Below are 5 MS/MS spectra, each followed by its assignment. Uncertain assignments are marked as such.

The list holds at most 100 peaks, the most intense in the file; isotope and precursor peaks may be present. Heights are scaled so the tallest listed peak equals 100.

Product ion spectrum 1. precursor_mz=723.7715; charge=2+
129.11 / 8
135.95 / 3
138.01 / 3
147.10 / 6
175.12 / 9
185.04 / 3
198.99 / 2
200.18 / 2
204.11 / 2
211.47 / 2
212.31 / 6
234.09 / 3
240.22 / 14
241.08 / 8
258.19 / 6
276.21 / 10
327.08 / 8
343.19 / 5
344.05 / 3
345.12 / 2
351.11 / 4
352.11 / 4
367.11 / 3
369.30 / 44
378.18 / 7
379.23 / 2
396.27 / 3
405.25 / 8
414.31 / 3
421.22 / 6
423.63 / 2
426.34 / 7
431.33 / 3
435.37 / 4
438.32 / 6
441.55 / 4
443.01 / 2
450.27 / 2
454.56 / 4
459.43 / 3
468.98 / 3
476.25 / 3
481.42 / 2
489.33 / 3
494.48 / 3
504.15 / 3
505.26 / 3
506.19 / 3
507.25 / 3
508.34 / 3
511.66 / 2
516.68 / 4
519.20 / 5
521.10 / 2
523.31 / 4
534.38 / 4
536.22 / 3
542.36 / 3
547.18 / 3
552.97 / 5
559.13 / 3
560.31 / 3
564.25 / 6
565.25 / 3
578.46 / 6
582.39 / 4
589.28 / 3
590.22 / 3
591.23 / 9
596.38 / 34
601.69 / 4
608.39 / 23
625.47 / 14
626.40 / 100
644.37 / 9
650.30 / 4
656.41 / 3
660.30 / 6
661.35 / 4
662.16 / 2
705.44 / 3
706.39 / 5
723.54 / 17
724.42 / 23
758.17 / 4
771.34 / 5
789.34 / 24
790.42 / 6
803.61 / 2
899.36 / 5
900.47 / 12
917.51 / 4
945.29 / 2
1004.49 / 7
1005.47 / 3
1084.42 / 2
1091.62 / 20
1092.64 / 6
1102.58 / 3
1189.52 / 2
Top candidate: EQSSQES[Phospho]GEETR
Match confidence: 98%
PTMs: phosphorylation on S7
Cleavages seen: 6 of 11
Fragment assignments: 175.12 y1 | 240.22 b2-H2O | 276.21 y2 | 327.08 b3-H2O | 405.25 y3 | 414.31 b4-H2O | 534.38 y4 | 542.36 b5-H2O | 591.23 y5 | 660.30 y6-H3PO4 | 789.34 y7-H3PO4 | 790.42 y7-H3PO4 iso1 | 917.51 y8-H3PO4 | 1004.49 y9-H3PO4 | 1005.47 y9-H3PO4 iso1 | 1084.42 y9-H2O | 1091.62 y10-H3PO4 | 1092.64 y10-H3PO4 iso1 | 1189.52 y10

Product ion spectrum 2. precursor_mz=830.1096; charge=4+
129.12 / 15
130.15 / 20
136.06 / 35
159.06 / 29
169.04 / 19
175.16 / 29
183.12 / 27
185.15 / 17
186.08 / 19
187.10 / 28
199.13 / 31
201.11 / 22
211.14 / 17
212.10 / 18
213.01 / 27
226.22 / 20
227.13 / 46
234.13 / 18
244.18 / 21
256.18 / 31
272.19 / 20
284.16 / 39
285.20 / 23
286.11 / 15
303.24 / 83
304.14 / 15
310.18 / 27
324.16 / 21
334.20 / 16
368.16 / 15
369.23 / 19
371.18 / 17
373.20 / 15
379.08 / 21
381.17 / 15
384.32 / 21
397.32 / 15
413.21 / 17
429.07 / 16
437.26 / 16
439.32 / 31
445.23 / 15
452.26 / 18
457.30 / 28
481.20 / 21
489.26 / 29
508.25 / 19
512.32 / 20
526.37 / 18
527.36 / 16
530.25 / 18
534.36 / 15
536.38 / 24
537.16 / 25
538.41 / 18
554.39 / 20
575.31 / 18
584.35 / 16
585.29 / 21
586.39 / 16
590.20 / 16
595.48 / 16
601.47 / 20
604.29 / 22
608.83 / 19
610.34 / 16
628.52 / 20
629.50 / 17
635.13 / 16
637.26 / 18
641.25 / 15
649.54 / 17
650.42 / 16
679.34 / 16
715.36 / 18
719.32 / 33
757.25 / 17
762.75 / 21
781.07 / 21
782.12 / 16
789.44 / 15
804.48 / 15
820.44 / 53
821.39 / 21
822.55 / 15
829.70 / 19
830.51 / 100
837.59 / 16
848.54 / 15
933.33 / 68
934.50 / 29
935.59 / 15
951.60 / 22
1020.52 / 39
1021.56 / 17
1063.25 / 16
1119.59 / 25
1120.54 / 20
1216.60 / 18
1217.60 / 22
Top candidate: no reliable match

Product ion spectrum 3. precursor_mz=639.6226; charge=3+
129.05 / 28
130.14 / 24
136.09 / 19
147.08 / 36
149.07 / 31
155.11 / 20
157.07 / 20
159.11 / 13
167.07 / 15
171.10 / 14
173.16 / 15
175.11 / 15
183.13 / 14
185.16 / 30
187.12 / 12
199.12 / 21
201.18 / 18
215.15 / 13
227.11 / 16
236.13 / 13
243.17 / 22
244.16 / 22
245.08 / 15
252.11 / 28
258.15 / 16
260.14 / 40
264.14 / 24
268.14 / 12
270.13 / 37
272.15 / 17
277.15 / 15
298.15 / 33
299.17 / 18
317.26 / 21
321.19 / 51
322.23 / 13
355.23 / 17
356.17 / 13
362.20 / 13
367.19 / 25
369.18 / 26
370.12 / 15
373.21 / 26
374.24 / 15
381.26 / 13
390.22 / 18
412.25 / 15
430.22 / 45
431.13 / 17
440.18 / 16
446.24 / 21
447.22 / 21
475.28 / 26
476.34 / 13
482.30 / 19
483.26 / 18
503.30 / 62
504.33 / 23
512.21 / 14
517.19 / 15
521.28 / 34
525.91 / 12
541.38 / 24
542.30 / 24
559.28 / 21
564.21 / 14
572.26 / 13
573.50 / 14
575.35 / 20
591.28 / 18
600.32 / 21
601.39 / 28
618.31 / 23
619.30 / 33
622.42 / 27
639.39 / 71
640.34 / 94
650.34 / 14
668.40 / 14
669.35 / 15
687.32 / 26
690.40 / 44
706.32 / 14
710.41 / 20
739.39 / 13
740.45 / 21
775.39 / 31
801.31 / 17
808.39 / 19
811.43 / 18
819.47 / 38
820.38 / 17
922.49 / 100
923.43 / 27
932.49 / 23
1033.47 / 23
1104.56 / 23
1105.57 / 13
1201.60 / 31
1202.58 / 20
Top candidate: ISS[Phospho]PPGPPGDLEDEEGLK
Match confidence: 90%
Runners-up: IS[Phospho]SPPGPPGDLEDEEGLK (confidence 5%)
PTMs: phosphorylation on S3
Cleavages seen: 13 of 17
Fragment assignments, assuming the first: 147.08 y1 | 173.16 a2 | 183.13 b2-H2O | 201.18 b2 | 243.17 y2-NH3 | 260.14 y2 | 270.13 b3-H3PO4 | 317.26 y3 | 446.24 y4 | 447.22 b4-H2O | 521.28 b6-H3PO4 | 575.35 y5 | 601.39 y11++ | 619.30 b6 | 687.32 b14-H3PO4++ | 690.40 y6 | 775.39 y15++ | 819.47 y7 | 820.38 y7 iso1 | 932.49 y8 | 1104.56 y10 | 1105.57 y10 iso1 | 1201.60 y11 | 1202.58 y11 iso1

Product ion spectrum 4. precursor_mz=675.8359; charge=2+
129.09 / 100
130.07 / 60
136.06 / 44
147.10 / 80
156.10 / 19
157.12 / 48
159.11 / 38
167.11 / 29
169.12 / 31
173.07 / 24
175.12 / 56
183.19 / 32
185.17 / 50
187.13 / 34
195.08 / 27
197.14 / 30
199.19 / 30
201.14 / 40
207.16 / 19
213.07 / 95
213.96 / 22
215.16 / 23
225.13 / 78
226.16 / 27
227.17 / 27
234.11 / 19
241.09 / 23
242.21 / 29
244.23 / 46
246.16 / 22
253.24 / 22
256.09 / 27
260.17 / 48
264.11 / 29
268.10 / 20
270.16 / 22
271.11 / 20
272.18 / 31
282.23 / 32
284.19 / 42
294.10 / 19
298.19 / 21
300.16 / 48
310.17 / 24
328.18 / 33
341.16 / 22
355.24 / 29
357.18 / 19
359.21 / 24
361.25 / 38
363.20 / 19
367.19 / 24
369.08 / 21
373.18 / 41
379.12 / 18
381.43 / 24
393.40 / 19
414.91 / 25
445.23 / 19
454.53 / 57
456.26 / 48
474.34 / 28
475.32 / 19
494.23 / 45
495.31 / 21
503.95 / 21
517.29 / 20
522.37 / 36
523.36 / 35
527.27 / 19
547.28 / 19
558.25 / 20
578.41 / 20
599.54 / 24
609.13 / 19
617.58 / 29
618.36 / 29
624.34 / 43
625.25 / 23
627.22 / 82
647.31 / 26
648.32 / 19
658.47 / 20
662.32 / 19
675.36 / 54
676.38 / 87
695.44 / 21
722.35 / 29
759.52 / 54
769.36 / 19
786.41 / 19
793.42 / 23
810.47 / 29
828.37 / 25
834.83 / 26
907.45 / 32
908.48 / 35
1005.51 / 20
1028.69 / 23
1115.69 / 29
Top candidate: HSSIS[Phospho]PSTLTLK
Match confidence: 80%
Runners-up: HSS[Phospho]ISPSTLTLK (confidence 20%)
Fragment assignments, assuming the first: 129.09 y1-H2O | 147.10 y1 | 197.14 a2 | 207.16 b2-H2O | 225.13 b2 | 242.21 y2-H2O | 260.17 y2 | 284.19 a3 | 294.10 b3-H2O | 361.25 y3 | 474.34 y4 | 494.23 b5-H3PO4 | 627.22 p-H3PO4++ | 662.32 y6 | 759.52 y7 | 1028.69 y10-H3PO4 | 1115.69 y11-H3PO4

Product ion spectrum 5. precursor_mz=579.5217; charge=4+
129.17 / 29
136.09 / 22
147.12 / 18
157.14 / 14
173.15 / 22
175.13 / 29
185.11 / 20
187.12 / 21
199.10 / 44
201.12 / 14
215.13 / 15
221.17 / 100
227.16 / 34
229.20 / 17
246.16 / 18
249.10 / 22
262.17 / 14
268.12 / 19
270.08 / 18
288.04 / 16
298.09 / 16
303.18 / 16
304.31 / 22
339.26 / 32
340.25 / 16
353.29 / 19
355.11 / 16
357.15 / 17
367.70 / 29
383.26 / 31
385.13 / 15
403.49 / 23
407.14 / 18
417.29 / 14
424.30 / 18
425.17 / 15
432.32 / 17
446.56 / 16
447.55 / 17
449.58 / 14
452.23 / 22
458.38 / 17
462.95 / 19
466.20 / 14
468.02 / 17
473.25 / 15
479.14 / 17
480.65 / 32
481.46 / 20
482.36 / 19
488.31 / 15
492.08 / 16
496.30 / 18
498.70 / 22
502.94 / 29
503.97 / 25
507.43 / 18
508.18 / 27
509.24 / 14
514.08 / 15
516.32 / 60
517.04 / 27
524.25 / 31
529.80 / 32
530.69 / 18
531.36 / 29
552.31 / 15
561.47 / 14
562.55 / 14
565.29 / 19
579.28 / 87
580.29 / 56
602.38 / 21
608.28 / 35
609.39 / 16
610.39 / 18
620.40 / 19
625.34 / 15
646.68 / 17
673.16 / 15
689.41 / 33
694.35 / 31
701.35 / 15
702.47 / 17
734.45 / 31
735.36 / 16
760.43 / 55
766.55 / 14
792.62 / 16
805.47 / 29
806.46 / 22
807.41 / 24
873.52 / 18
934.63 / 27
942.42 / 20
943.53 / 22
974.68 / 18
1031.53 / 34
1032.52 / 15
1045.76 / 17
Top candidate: TFTGEHVVALMPEAGS[Phospho]PQHAR
Match confidence: 99%
PTMs: phosphorylation on S16
Cleavages seen: 9 of 20
Fragment assignments: 157.14 y1-H2O | 175.13 y1 | 221.17 a2 | 246.16 y2 | 249.10 b2 | 339.26 y6-H3PO4++ | 383.26 y3 | 407.14 b4 | 516.32 y10-H3PO4++ | 565.29 y10++ | 608.28 y5 | 609.39 y5 iso1 | 673.16 b6 | 734.45 y7-H3PO4 | 735.36 y7-H3PO4 iso1 | 805.47 y8-H3PO4 or b16-H3PO4++ | 942.42 b9

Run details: The sample originates from Mus musculus. The instrument was Orbitrap Fusion Lumos. Fragment tolerance: 0.5 m/z.